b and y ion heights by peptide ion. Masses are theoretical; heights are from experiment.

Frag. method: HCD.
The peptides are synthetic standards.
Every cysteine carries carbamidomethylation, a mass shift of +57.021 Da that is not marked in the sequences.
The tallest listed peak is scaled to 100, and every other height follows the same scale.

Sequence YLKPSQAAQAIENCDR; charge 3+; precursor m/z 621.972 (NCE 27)
mz:175.119 int:9 "y1"
mz:277.155 int:14 "b2"
mz:290.146 int:6 "y2"
mz:359.200 int:6 "b6^2"
mz:394.719 int:21 "b7^2"
mz:403.677 int:12 "y6^2"
mz:405.250 int:4 "b3"
mz:430.237 int:20 "b8^2"
mz:439.195 int:3 "y7^2"
mz:450.177 int:9 "y3"
mz:494.267 int:15 "b9^2"
mz:502.302 int:2 "b4"
mz:503.225 int:7 "y8^2"
mz:529.785 int:25 "b10^2"
mz:538.743 int:2 "y9^2"
mz:564.219 int:44 "y4"
mz:693.262 int:100 "y5"
mz:717.393 int:11 "b6"
mz:730.333 int:5 "y13^2"
mz:788.430 int:22 "b7"
mz:794.381 int:12 "y14^2"
mz:806.346 int:67 "y6"
mz:850.923 int:3 "y15^2"
mz:859.467 int:25 "b8"
mz:877.383 int:65 "y7"
mz:987.526 int:10 "b9"
mz:1005.442 int:26 "y8"
mz:1058.563 int:21 "b10"
mz:1076.479 int:5 "y9"
mz:1147.516 int:3 "y10"
mz:1171.647 int:2 "b11"

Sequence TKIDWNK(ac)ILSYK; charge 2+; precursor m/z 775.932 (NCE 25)
mz:147.113 int:11 "y1"
mz:230.150 int:76 "b2"
mz:310.176 int:17 "y2"
mz:343.234 int:38 "b3"
mz:397.208 int:37 "y3"
mz:458.261 int:30 "b4"
mz:464.748 int:2 "b7^2"
mz:510.292 int:21 "y4"
mz:521.290 int:2 "b8^2"
mz:623.376 int:10 "y5"
mz:644.340 int:11 "b5"
mz:661.361 int:4 "y10^2"
mz:725.409 int:19 "y11^2"
mz:758.383 int:7 "b6"
mz:793.482 int:12 "y6"
mz:907.525 int:22 "y7"
mz:928.489 int:10 "b7"
mz:1041.573 int:15 "b8"
mz:1093.604 int:36 "y8"
mz:1154.657 int:23 "b9"
mz:1208.631 int:78 "y9"
mz:1241.689 int:10 "b10"
mz:1321.715 int:100 "y10"
mz:1404.752 int:7 "b11"

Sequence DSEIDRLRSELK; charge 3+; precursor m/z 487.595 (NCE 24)
mz:147.113 int:31 "y1"
mz:203.066 int:15 "b2"
mz:260.197 int:47 "y2"
mz:332.109 int:17 "b3"
mz:445.193 int:2 "b4"
mz:451.283 int:29 "y7^2"
mz:508.796 int:65 "y8^2"
mz:536.773 int:3 "b9^2"
mz:565.338 int:30 "y9^2"
mz:601.294 int:100 "b10^2"
mz:629.859 int:53 "y10^2"
mz:657.836 int:47 "b11^2"
mz:673.375 int:12 "y11^2"

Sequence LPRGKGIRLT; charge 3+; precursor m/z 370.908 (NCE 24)
mz:276.684 int:2 "b5^2"
mz:389.251 int:2 "y3"
mz:439.788 int:2 "b8^2"
mz:450.791 int:3 "y8^2"
mz:496.330 int:1 "b9^2"
mz:499.317 int:100 "y9^2"
mz:552.362 int:1 "b5"
mz:559.356 int:5 "y5"

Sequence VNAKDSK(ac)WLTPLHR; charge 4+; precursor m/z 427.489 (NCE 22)
mz:175.119 int:4 "y1"
mz:214.119 int:14 "b2"
mz:261.661 int:46 "y4^2"
mz:285.156 int:2 "b3"
mz:308.180 int:4 "y7^3"
mz:312.178 int:26 "y2"
mz:368.727 int:9 "y6^2"
mz:393.211 int:4 "b7^2"
mz:393.893 int:1 "y9^3"
mz:395.880 int:3 "b10^3"
mz:425.262 int:8 "y3"
mz:461.767 int:25 "y7^2"
mz:474.933 int:4 "y11^3"
mz:486.251 int:7 "b8^2"
mz:498.612 int:41 "y12^3"
mz:522.315 int:100 "y4"
mz:528.278 int:2 "b5"
mz:536.627 int:85 "y13^3"
mz:542.793 int:5 "b9^2"
mz:590.335 int:2 "y9^2"
mz:593.317 int:5 "b10^2"
mz:615.310 int:8 "b6"
mz:623.362 int:42 "y5"
mz:647.849 int:7 "y10^2"
mz:711.896 int:5 "y11^2"
mz:736.446 int:11 "y6"
mz:747.415 int:2 "y12^2"
mz:785.415 int:8 "b7"
mz:922.526 int:3 "y7"
mz:971.495 int:4 "b8"

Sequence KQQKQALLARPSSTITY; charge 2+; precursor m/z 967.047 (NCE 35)
mz:182.081 int:11 "y1"
mz:257.161 int:40 "b2"
mz:283.129 int:25 "y2"
mz:385.219 int:43 "b3"
mz:513.314 int:23 "b4"
mz:641.373 int:10 "b5"
mz:712.410 int:11 "b6"
mz:768.377 int:16 "y7"
mz:825.494 int:12 "b7"
mz:825.986 int:27 "b15^2"
mz:876.510 int:26 "b16^2"
mz:924.479 int:27 "y8"
mz:938.578 int:11 "b8"
mz:995.516 int:43 "y9"
mz:1108.600 int:60 "y10"
mz:1165.716 int:16 "b10"
mz:1221.684 int:51 "y11"
mz:1292.721 int:100 "y12"
mz:1420.779 int:74 "y13"
mz:1548.874 int:38 "y14"
mz:1676.933 int:21 "y15"

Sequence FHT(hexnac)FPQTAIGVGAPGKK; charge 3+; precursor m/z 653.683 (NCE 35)
mz:147.113 int:4 "y1"
mz:275.208 int:3 "y2"
mz:285.135 int:100 "b2"
mz:429.282 int:61 "y4"
mz:500.319 int:5 "y5"
mz:557.341 int:27 "y6"
mz:612.359 int:9 "y13^2"
mz:656.409 int:5 "y7"
mz:713.430 int:46 "y8"
mz:826.515 int:13 "y9"
mz:897.552 int:5 "y10"
mz:998.599 int:9 "y11"
mz:1223.711 int:60 "y13"
mz:1370.779 int:13 "y14"

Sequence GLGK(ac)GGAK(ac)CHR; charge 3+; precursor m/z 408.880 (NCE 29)
mz:156.593 int:1 "y2^2"
mz:171.113 int:28 "b2"
mz:175.119 int:22 "y1"
mz:228.134 int:28 "b3"
mz:236.608 int:1 "y3^2"
mz:312.178 int:18 "y2"
mz:321.661 int:12 "y4^2"
mz:357.179 int:10 "y5^2"
mz:385.690 int:16 "y6^2"
mz:414.201 int:85 "y7^2"
mz:472.209 int:39 "y3"
mz:499.253 int:29 "y8^2"
mz:527.764 int:55 "y9^2"
mz:642.314 int:22 "y4"
mz:713.351 int:9 "y5"
mz:770.373 int:19 "y6"
mz:827.394 int:100 "y7"

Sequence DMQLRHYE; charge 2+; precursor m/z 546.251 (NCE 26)
mz:148.060 int:5 "y1"
mz:247.075 int:15 "b2"
mz:311.124 int:58 "y2"
mz:375.133 int:16 "b3"
mz:391.192 int:44 "b6^2"
mz:423.217 int:28 "y6^2"
mz:448.183 int:17 "y3"
mz:472.724 int:73 "b7^2"
mz:488.217 int:3 "b4"
mz:488.737 int:81 "y7^2"
mz:604.284 int:29 "y4"
mz:644.318 int:29 "b5"
mz:717.368 int:44 "y5"
mz:781.377 int:100 "b6"
mz:845.426 int:39 "y6"
mz:944.441 int:2 "b7"